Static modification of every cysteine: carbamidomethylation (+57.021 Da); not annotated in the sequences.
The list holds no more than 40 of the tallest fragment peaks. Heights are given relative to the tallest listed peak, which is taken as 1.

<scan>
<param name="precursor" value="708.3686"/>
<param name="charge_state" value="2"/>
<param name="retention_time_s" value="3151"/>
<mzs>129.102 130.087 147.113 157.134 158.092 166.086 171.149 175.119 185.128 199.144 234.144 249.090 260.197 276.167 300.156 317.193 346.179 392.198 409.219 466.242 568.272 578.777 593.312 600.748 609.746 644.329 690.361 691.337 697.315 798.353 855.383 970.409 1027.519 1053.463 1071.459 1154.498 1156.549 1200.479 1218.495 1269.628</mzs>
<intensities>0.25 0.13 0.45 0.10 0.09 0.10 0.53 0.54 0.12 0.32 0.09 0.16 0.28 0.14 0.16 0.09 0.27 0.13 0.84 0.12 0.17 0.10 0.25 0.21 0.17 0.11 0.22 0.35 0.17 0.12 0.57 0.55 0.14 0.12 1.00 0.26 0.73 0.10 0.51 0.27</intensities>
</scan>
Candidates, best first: {"IAEVEREAEEIK": 0.90}
Formula: C60H102N16O23; Theoretical neutral mass: 1414.7304 Da; Mass error: -5.5 ppm; Explained intensity: 23%; Bond coverage: 3 of 11; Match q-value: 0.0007; Measured neutral mass: 1414.723 Da; Order not fixed by the main ion series: I1-A2, E3-E10
Marked peaks:
b10	1156.55
y1	147.11
y2	260.20
b11	1269.63
y1-18	129.10
internal AEV	300.16
y1-17	130.09
b2	185.13
a2	157.13
b10^2+	578.78
Probably co-isolated: VVM(+15.99)TDGTEYETR (2+, m/z 708.82): y1 175.12, b2 199.14, y2 276.17, b3 346.18, y4 568.27, y5 697.32, y7 855.38, y8 970.41, y9 1071.46, y10 1218.50

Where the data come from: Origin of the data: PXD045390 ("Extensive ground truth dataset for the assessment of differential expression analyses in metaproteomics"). A ground-truth metaproteomics dataset built to benchmark statistical methods for differential protein abundance. Six microbes were grown in biological quadruplicate under one or two conditions (temperature, light, medium, or closely related strains) and their peptides were mixed at defined ratios into three background matrices (mouse feces, sterile corn root, gnotobiotic mouse feces), giving 13 mixes of different complexity in quadruplicate; pure cultures were also measured. Digestion protease: trypsin. Mass spectrometer Orbitrap Exploris 480, fragmentation HCD.